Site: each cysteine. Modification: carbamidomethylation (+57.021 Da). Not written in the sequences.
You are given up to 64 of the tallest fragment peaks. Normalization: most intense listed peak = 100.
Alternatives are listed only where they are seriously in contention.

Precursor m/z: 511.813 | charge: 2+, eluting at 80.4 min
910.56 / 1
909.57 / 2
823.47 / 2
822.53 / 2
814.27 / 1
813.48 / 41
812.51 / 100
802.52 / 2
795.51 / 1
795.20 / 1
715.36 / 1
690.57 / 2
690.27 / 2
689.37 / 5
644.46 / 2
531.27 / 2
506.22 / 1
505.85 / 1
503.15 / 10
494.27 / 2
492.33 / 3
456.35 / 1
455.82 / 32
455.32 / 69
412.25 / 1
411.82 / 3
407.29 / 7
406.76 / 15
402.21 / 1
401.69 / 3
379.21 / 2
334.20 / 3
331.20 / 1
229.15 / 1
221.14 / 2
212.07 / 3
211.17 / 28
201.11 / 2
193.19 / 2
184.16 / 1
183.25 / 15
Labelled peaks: 812.51 (y8+) | 455.32 (y9++) | 813.48 (y8+ iso1) | 211.17 (b2+) | 183.25 (a2+) | 406.76 (y8++) | 503.15 (p-H2O++) | 492.33 (b5+) | 531.27 (y5+)
Rank 1: IPPALAEALK
Conf.: 99%
Runners-up: none found
Mods: none
Formula: C48H83N11O13
Share of listed intensity explained: 75%
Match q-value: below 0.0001
Species: Prymnesium parvum
Precursor neutral mass: 1021.611 Da

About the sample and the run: Source organism: Prymnesium parvum. The sample: strain: 12B1; material: lyophilized cell pellet; extract: tryptic peptides (urea/SDS lysate). Protease: trypsin. Which instrument and fragmentation? Orbitrap Fusion and CID. Expect fragment mass errors of up to 0.5 m/z.